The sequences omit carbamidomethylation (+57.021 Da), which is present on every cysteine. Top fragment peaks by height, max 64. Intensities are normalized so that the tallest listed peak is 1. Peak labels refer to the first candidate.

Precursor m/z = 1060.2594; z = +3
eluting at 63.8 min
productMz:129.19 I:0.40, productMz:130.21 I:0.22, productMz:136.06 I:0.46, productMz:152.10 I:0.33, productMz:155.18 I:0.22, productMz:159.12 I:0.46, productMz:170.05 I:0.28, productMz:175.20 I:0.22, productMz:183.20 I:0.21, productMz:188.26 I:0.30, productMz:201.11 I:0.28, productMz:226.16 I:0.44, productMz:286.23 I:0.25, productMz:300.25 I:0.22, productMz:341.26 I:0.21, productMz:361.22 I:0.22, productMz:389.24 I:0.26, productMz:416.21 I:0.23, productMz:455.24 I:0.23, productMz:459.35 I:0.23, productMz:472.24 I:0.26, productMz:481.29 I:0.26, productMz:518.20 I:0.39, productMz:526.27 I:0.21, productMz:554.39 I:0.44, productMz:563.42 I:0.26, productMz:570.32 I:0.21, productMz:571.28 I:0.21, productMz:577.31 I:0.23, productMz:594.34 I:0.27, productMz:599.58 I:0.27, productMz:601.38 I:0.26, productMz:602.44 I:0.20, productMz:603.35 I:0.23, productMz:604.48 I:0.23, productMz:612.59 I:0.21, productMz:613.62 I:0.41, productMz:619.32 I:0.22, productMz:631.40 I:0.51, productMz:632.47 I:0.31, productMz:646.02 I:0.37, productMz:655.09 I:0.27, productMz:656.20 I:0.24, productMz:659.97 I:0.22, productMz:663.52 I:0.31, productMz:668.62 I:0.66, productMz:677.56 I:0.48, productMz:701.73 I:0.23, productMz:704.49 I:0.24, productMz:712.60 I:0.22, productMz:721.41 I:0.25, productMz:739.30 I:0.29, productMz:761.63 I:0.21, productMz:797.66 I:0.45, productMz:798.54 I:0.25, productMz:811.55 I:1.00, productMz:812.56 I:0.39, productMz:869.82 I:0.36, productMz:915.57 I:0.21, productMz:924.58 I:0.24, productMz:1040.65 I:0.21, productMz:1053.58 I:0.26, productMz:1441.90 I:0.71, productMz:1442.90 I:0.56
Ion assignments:
- y5+, 459.35
- y7+ +AA, 601.38
- y9+ +PL, 811.55
- y10+ +L, 924.58
- y11+ +E, 1053.58
- y15+, 1441.90
- y15++, 721.41
- b4+, 455.24
- b5+ +V, 554.39
- b7+ +KD, 797.66
- b9+ +EN, 1040.65
- b10++ +I, 577.31
- b12++ +TV, 677.56
- b15++ +VWV, 869.82
- b16+++ +P, 612.59
- b17+++ +G, 631.40
- y2-NH3+, 201.11
- y15-H2O++, 712.60
- a1+ or y1-H2O+, 129.19
- Imm-Y, 136.06
- Imm-W, 159.12
- b7+ iso1, 798.54
- y9+ iso1, 812.56
- y15+ iso1, 1442.90
Putative peptide: RIGQVKDENITVVWVPGAYELPLAAGALAK (confidence 0.90)
Chemical formula: C146H236N38O41
Precursor mass error: +0.4 ppm
Intensity explained: 46%
Bonds covered: 14 of 29
Protein: 6,7-dimethyl-8-ribityllumazine synthase (ribH, P61717)
Position in protein: 40-69
Taxon: Escherichia coli

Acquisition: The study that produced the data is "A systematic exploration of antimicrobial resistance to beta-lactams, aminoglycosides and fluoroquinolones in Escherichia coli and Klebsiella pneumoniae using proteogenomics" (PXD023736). Sample: Escherichia coli. The sample: material: cell pellet; medium: Mueller-Hinton II broth; time: overnight culture. Digestion was done with trypsin. Which instrument and fragmentation? Orbitrap Fusion Lumos and HCD. Fragment masses are of low resolution, good to about 0.5 m/z.